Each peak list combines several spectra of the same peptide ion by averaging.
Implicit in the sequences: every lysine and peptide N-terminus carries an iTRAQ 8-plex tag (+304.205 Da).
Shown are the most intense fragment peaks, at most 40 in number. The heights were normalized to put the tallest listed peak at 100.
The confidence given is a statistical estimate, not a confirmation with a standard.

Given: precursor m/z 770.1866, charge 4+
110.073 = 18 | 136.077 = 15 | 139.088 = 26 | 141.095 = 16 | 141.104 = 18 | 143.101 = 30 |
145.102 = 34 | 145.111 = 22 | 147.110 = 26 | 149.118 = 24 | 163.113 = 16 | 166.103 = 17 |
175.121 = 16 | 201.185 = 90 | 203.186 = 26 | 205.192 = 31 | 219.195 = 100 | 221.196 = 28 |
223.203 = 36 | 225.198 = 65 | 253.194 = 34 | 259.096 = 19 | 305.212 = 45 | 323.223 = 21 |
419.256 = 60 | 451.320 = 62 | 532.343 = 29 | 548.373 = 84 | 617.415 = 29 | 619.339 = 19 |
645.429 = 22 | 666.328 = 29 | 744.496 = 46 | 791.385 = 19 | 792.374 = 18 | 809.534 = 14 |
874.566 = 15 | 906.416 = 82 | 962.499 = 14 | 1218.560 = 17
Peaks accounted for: 451.320 [y1 +K] | 548.373 [y2 +P] | 744.496 [y4 +PV] | 617.415 [y6++ +GK] | 809.534 [y10++] | 419.256 [b1 +N] | 619.339 [b3 +AE] | 791.385 [b5 +GD] | 906.416 [b6 +D] | 1218.560 [b9 +PTN] | 305.212 [cleaved tag]
Candidate sequences:
1) NAEGDDPTNLESALIGKPVPK | 99%
PTMs: only the fixed ones | Molecular formula: C114[13C]21H225N34[15N]3O43 | Protein: Thiol:disulfide interchange protein DsbE (dsbE, P0AA86) | Position in protein: 27-47 | Residues whose order the peaks leave open: A2-E3, G4-D5, P7-N9, L10-E11, S12-I15, G16-K17, P18-V19

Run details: The sample material stems from Escherichia coli. These are HCD spectra.